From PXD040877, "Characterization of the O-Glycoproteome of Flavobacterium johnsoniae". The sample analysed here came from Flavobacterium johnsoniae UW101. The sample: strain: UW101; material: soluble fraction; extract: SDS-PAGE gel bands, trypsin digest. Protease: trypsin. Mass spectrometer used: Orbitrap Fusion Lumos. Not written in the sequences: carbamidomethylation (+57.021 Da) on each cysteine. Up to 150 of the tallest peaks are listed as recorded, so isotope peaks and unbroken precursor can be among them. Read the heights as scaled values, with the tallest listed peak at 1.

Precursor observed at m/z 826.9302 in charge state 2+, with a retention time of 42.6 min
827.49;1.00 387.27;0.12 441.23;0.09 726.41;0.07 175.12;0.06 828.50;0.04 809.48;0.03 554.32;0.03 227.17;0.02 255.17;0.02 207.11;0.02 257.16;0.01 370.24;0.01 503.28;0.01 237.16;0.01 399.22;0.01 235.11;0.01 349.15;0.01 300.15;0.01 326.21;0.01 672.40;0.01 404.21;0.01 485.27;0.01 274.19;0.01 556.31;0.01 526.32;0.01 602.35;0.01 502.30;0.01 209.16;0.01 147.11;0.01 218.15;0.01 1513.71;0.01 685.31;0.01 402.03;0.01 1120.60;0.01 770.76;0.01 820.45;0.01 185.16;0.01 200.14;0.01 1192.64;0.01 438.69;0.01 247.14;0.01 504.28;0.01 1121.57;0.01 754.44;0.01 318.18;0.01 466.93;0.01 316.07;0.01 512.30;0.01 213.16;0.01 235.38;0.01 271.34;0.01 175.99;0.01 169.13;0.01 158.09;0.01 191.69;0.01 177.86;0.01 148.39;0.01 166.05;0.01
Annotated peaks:
ion	m/z
y1	147.11
y2	218.15
y4	404.21
y5	503.28
y6	602.35
y8	820.45
y11	1120.60
b2	235.11
b3	349.15
y2-H2O	200.14
y5-H2O	485.27
a2	207.11
y5 13C	504.28
Call: SFNIANSVAFVVGEAK (0.90)
Formula: C75H117N19O23
Monoisotopic mass: 1651.8570 Da
Matched intensity: 5%
Backbone bonds with an ion: 9 of 15
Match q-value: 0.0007
Protein's organism: Flavobacterium johnsoniae
Stretches of unproven order: S1-F2, I4-A5, N6-V8, A9-F10, G13-E14